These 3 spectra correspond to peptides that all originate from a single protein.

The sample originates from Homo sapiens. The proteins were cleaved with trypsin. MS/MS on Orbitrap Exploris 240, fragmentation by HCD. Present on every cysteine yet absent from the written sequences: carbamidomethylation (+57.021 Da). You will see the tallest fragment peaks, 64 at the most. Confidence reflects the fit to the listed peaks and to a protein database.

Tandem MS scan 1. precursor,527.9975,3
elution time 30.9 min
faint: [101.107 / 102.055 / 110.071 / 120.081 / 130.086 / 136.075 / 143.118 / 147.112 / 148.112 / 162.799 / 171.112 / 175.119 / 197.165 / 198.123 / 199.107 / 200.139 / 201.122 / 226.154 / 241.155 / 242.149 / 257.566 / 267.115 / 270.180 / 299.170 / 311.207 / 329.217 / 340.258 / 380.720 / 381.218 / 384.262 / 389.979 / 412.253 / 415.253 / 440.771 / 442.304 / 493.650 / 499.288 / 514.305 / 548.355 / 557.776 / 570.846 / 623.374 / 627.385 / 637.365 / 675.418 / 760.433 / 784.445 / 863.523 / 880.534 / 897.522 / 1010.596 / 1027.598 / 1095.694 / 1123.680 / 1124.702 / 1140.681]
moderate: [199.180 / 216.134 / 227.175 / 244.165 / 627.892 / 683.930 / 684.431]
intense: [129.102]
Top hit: SKLILFPRKPSAPK
Probability correct: 0.99
Peak identities:
- y1-H2O, 129.102
- y12++ 13C, 684.431
- y12++, 683.930
- b2, 216.134
- internal LI-CO, 199.180
- y2, 244.165
- internal LI, 227.175
- y6, 627.385
- y8, 880.534
- y10++, 570.846
- b3, 329.217
- y1, 147.112
- y9++, 514.305
- y10, 1140.681
- immonium F, 120.081
- b3-H2O, 311.207
- y2-H2O, 226.154
- y9, 1027.598
- internal LIL, 340.258
- y1-NH3, 130.086
- b2-NH3, 199.107
- b2-H2O, 198.123
- y8++, 440.771
- y12-NH3++, 675.418
- immonium K, 101.107
- y5, 499.288
- b4, 442.304

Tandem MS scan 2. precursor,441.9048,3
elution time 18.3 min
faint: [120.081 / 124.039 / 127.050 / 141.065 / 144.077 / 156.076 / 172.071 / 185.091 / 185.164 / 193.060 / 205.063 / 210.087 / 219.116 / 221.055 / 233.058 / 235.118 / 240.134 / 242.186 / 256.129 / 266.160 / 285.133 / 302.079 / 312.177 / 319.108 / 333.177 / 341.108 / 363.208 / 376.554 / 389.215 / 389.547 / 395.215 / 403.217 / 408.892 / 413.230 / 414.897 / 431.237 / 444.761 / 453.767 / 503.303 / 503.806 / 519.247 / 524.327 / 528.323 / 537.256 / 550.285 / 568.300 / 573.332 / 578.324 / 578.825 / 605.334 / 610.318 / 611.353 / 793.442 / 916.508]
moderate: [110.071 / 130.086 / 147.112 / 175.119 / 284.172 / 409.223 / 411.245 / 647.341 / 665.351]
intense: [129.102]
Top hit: NGM(+15.99)VLKPHFHK
Probability correct: 0.99
Peak identities:
- y1-H2O, 129.102
- y5, 665.351
- immonium H, 110.071
- y1, 147.112
- y2, 284.172
- y1-NH3, 130.086
- y2-H2O, 266.160
- y3, 431.237
- b2, 172.071
- y7++, 453.767
- immonium F, 120.081
- b3, 319.108
- y5++, 333.177
- y4, 568.300
- b3-NH3, 302.079
- y10++, 605.334
- a2, 144.077
- y6, 793.442
- internal PHFH, 519.247
- y8++ 13C, 503.806
- y3-H2O, 413.230
- y10-CH4SO++, 573.332
- y8++, 503.303
- y4-H2O, 550.285

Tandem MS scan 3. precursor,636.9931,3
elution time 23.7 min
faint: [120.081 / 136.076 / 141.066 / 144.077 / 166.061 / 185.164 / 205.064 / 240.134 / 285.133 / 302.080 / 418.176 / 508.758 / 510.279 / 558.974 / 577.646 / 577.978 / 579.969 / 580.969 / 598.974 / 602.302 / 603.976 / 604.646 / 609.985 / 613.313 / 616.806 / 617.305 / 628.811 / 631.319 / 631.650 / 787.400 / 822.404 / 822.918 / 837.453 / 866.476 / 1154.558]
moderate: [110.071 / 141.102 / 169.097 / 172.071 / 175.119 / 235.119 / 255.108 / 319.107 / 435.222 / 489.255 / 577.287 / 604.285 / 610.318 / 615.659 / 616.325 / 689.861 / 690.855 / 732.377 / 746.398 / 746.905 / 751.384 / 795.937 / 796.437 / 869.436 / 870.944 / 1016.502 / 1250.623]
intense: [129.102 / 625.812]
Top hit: NGM(+15.99)VLKPHFHKDWQR
Probability correct: 0.99
Peak identities:
- y9++, 625.812
- y3, 489.255
- y5, 732.377
- y12++ 13C, 796.437
- b3, 319.107
- y6, 869.436
- y11++ 13C, 746.905
- immonium H, 110.071
- y4, 604.285
- y11++, 746.398
- y8++, 577.287
- y10++, 689.861
- y12++, 795.937
- y6++, 435.222
- internal PH, 235.119
- y7, 1016.502
- y1, 175.119
- precursor-CH4SO+++, 615.659
- b2, 172.071
- y9, 1250.623
- b3-CH4SO, 255.108
- b3-NH3, 302.080
- precursor-NH3+++ 13C, 631.650
- y14+++, 598.974
- y7++, 508.758
- precursor-NH3+++, 631.319
- internal HF, 285.133
- immonium F, 120.081
- y9-NH3++, 617.305
- b4, 418.176
- internal GM(+15.99), 205.064
- a2, 144.077
- internal KPHF, 510.279
- y9-H2O++, 616.806
- y13+++, 579.969

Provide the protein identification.
Large ribosomal subunit protein eL13 (RPL13, P26373).

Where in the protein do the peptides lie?
NGMVLKPHFHK (6-16), NGMVLKPHFHKDWQR (6-20), SKLILFPRKPSAPK (122-135).

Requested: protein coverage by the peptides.
29 of 211 amino acid residues (14%).